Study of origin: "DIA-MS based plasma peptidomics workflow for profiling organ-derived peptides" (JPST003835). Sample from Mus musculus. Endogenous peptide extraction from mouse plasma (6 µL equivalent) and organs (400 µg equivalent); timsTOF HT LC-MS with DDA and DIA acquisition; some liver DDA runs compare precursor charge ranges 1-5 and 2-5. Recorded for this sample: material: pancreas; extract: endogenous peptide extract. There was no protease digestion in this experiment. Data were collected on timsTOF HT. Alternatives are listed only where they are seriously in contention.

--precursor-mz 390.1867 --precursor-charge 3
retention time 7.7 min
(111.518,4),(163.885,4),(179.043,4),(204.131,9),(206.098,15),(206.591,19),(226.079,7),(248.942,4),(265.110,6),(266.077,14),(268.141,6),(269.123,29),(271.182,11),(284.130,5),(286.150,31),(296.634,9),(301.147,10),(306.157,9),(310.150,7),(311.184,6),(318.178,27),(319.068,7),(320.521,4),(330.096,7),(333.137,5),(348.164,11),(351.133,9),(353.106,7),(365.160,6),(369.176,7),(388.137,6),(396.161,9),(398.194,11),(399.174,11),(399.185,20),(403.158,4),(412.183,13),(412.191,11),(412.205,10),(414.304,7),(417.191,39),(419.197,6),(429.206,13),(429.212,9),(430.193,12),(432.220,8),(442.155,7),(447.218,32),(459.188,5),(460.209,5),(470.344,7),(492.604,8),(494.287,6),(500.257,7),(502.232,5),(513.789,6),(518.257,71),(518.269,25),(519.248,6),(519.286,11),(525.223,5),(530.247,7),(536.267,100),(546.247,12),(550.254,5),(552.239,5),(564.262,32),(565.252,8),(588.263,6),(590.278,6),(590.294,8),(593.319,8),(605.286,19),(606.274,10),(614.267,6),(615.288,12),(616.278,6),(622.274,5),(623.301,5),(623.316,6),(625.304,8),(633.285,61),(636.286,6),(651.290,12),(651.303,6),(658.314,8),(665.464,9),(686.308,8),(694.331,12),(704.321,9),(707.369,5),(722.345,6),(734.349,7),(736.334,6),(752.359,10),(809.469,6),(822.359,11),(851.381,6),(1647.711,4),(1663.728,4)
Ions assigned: 204.131 is y2+ +GK, 318.178 is y3+ +N, 447.218 is y4+ +E, 518.257 is y5+ +A, 605.286 is y6+ +S, 752.359 is y7+ +F, 286.150 is b2+ +ER, 417.191 is b3+ +M, 564.262 is b4+ +F, 651.290 is b5+ +S, 851.381 is b7+ +AE, 301.147 is y3-NH3+, 429.212 is y4-H2O+, 430.193 is y4-NH3+, 588.263 is y6-NH3+, 734.349 is y7-H2O+, 268.141 is b2-H2O+, 269.123 is b2-NH3+, 399.185 is b3-H2O+, 546.247 is b4-H2O+, 633.285 is b5-H2O+, 704.321 is b6-H2O+, 536.267 is a4+, 623.301 is a5+
Peptide: ERMFSAENGK
Reliability: 0.99
Competing matches: none found
Mods: none | Error: +3.4 ppm | Intensity explained: 49% | Backbone bonds with an ion: 7 of 9 | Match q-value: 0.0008 | Protein: Transaldolase (Taldo1, Q93092) | Protein positions: 328-337 | Protein's organism: Mus musculus | Precursor neutral mass: 1167.538 Da | Order taken from the database: E1-R2, G9-K10